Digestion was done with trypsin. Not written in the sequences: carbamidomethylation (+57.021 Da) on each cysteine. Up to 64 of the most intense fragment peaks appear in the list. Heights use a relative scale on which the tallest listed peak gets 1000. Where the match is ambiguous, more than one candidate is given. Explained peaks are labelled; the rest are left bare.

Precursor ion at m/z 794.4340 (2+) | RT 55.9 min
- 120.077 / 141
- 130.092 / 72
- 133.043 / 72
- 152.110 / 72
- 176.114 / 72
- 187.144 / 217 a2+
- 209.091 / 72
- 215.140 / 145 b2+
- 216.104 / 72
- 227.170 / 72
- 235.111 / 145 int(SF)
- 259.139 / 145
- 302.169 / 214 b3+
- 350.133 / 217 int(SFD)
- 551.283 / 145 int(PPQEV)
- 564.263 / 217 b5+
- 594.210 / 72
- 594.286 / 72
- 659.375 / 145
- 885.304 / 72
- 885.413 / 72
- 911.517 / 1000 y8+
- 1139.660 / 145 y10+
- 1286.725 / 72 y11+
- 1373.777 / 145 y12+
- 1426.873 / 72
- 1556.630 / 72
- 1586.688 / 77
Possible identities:
1. TISFDIPPQEVLTK [0.90]
Calculated monoisotopic mass: 1586.8556 Da; Error: -1.3 ppm; Explained intensity: 65%; Backbone bonds with an ion: 5 of 13; Residues whose order the peaks leave open: T1-I2, P7-K14